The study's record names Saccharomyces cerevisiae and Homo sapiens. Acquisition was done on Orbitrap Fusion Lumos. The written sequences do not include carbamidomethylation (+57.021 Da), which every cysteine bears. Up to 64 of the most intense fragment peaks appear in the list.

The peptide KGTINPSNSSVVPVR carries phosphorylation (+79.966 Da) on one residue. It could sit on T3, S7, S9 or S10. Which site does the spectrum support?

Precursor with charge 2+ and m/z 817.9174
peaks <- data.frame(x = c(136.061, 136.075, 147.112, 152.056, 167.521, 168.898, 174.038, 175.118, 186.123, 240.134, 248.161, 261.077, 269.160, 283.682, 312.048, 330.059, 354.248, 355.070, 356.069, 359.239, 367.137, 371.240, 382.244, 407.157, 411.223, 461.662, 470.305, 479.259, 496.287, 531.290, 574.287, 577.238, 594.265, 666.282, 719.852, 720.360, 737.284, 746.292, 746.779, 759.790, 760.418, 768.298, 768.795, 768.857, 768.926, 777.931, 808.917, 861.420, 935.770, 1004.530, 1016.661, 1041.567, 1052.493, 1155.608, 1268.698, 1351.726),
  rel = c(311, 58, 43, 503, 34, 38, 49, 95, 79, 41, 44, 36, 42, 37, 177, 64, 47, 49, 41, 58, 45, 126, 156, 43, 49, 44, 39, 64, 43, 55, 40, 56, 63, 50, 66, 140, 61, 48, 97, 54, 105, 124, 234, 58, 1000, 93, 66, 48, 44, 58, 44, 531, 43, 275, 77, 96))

y10+ at 1041.567, y11+ at 1155.608 and y12+ at 1268.698 can be explained by T3 but not by S7. Judged by y10+ at 1041.567, y11+ at 1155.608 and y12+ at 1268.698, the fit is to T3 and not to S9. T3 accounts for y10+ at 1041.567, y11+ at 1155.608 and y12+ at 1268.698, which S10 cannot do. The modification is assigned to T3: KGT(ph)INPSNSSVVPVR.

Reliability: 99%
Annotation: 175.12 (y1+), 186.12 (b2+), 269.16 (b3-H3PO4+), 367.14 (b3+), 371.24 (y3+), 382.24 (b4-H3PO4+), 470.31 (y4+), 496.29 (b5-H3PO4+), 577.24 (b5-NH3+), 594.27 (b5+), 768.93 (prec-H3PO4++), 808.92 (prec-H2O++), 1041.57 (y10+), 1155.61 (y11+), 1268.70 (y12+), 1351.73 (y13-H3PO4+)